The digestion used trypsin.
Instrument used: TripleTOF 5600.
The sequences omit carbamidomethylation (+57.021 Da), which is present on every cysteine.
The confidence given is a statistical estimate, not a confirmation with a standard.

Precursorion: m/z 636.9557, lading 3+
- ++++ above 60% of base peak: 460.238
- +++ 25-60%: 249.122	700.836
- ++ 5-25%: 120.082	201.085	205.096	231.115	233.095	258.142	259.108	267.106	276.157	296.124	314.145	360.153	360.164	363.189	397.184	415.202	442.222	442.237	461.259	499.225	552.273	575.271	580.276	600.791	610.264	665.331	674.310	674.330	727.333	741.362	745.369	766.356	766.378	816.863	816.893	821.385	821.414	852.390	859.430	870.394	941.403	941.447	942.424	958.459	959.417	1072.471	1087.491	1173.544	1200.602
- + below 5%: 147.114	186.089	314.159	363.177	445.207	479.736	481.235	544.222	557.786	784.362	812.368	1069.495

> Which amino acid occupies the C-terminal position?
Residue: lysine (K).

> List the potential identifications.
EFTMAEIEHFVDPSEK
Posterior probability: 99%
Close rivals: none found

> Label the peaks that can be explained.
460.238 -> y4; 249.122 -> a2; 700.836 -> y12^2+; 360.153 -> b3-H2O; 941.447 -> y8-NH3; 821.414 -> y7; 958.459 -> y8; 766.356 -> y13^2+; 665.331 -> y11^2+; 120.082 -> imm F; 259.108 -> b2-H2O; 674.330 -> y6; 816.893 -> y14^2+; 575.271 -> y5; 258.142 -> y2-H2O; 233.095 -> int. TM; 442.237 -> y4-H2O; 201.085 -> int. AE; 1087.491 -> y9; 600.791 -> y10^2+; 1200.602 -> y10; 276.157 -> y2; 363.189 -> y3; 1069.495 -> y9-H2O; 147.114 -> y1; 479.736 -> y8^2+